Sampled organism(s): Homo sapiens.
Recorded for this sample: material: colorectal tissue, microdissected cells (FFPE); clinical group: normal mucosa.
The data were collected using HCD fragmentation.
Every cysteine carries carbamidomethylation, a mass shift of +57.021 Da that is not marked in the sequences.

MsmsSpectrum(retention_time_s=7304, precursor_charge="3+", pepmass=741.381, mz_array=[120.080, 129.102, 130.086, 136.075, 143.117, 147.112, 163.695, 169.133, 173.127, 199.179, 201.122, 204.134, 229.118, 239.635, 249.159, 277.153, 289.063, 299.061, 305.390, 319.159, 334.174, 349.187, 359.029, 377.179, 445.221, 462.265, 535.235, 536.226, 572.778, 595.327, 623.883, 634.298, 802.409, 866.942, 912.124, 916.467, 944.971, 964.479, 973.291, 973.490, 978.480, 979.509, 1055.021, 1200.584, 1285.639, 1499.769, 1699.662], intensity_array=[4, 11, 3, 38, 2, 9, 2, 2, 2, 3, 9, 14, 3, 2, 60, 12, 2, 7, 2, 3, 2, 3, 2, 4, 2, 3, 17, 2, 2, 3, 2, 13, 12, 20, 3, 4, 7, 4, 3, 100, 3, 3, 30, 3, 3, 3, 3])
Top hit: IYGGVEGGGTRSEVLLVSEDGK (prob. 0.99)
Calculated mass: 2221.1226 Da
Share of listed intensity explained: 84%
Backbone bonds with an ion: 11 of 21
Precursor neutral mass: 2221.121 Da
Stretches of unproven order: G7-L16, S18-E19
Annotated peaks:
ion	m/z
y20++	973.490
a2+	249.159
imm Y	136.075
y21++	1055.021
y17++	866.942
y5+	535.235
y2+	204.134
y6+	634.298
y16++	802.409
b2+	277.153
y1-H2O+	129.102
internal VE-CO	201.122
y1+	147.112
y19++	944.971
y18++	916.467
internal YGGV	377.179
y20-H2O++	964.479
y3+	319.159
y1-NH3+	130.086
internal VE	229.118
b3+	334.174